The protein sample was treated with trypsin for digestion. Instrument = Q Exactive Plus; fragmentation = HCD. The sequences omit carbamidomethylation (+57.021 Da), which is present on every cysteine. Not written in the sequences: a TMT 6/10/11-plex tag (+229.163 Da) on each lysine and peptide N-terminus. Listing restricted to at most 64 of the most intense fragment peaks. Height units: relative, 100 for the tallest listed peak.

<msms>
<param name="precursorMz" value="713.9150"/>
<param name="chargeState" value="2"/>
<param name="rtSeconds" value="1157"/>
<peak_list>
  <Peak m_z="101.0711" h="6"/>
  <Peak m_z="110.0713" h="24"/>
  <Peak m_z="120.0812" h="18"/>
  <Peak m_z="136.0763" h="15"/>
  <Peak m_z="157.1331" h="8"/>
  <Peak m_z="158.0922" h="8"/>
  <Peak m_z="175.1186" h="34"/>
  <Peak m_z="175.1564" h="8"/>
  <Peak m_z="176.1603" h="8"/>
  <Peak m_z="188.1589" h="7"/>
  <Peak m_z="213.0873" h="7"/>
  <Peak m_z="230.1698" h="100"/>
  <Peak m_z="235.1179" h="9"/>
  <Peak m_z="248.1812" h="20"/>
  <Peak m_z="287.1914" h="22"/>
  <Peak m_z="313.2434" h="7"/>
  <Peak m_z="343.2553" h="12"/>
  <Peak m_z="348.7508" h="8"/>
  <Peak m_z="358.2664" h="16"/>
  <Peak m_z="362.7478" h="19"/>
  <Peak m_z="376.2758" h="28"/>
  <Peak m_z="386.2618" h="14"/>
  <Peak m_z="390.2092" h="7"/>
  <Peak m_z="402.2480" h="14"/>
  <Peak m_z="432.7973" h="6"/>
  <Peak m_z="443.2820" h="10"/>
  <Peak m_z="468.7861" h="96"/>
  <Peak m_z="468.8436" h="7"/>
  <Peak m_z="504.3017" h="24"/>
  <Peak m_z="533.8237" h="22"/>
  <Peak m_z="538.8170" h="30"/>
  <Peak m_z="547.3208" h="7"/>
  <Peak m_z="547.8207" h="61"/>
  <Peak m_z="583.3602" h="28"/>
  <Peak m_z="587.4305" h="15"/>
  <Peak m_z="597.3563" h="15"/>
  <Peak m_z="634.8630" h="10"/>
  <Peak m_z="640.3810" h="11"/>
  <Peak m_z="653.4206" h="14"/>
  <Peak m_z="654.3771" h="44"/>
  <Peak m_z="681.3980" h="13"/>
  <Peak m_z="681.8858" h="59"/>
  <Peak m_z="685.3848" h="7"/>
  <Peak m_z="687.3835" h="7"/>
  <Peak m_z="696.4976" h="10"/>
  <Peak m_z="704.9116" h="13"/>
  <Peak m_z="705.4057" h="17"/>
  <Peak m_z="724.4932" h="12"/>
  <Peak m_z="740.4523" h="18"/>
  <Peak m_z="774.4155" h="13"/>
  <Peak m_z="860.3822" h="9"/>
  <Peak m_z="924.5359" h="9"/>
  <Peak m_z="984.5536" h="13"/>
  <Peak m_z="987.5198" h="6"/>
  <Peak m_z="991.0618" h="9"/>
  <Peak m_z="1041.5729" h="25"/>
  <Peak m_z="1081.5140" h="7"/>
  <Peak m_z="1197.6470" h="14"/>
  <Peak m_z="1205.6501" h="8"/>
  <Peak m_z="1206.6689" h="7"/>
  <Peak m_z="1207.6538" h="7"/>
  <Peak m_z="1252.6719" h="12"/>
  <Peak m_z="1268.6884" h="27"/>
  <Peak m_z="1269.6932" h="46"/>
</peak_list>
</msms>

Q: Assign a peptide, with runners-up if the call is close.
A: GVGPLSPSIQSR (prob. 99%)

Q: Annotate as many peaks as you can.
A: [(101.0711, "Q immonium"), (158.0922, "y1-NH3"), (175.1186, "y1"), (230.1698, "intact tag"), (287.1914, "b1"), (358.2664, "a2"), (386.2618, "b2"), (390.2092, "y3"), (443.2820, "b3"), (653.4206, "b5"), (687.3835, "y6"), (704.9116, "prec-H2O++"), (705.4057, "prec-NH3++"), (740.4523, "b6"), (774.4155, "y7"), (924.5359, "b8"), (984.5536, "y9"), (1041.5729, "y10")]

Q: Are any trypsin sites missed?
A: Count: 0.

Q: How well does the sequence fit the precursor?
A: Calculated m/z 713.9144 implies an error of +0.8 ppm.

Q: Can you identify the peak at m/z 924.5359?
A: The peak at m/z 924.5359 is b8: the first 8 residues (GVGPLSPS), charge 1+.